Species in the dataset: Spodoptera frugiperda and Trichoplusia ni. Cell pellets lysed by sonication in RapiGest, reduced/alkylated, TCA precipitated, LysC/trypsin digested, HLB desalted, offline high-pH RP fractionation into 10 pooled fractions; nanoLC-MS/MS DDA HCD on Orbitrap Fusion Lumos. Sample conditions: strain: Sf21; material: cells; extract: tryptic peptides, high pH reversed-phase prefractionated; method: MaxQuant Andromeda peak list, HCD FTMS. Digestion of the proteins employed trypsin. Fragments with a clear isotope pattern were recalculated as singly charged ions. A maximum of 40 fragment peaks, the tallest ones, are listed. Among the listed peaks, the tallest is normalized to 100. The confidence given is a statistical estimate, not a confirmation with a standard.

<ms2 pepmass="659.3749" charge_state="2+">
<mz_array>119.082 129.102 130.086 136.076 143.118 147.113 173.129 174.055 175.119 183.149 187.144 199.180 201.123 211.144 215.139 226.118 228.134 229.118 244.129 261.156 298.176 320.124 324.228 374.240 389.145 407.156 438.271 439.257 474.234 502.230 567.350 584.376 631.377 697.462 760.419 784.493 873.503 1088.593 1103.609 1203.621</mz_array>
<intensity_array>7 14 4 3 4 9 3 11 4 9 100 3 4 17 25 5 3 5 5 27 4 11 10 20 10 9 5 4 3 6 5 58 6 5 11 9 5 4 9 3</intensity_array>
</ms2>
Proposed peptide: TLTW(diox)SIPIINK (confidence 0.90)
Modifications: dioxidation on W4
Elemental formula: C61H100N14O18
Calculated mass: 1316.7340 Da
Precursor mass error: +0.9 ppm
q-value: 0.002
Measured neutral mass: 1316.735 Da
Peak labels:
m/z 147.113: y(1)
m/z 261.156: y(2)
m/z 374.240: y(3)
m/z 584.376: y(5)
m/z 697.462: y(6)
m/z 784.493: y(7)
m/z 1103.609: y(9)
m/z 215.139: b(2)
m/z 129.102: y(1)-H2O
m/z 130.086: y(1)-NH3
m/z 244.129: y(2)-NH3
m/z 567.350: y(5)-NH3
m/z 298.176: b(3)-H2O
m/z 187.144: a(2)
m/z 173.129: int SI-CO
m/z 183.149: int IP-CO
m/z 201.123: int SI
m/z 211.144: int IP
m/z 228.134: int IN
m/z 320.124: int TW(diox)
m/z 324.228: int IPI
m/z 389.145: int TW(diox)S-H2O
m/z 407.156: int TW(diox)S
m/z 438.271: int PIIN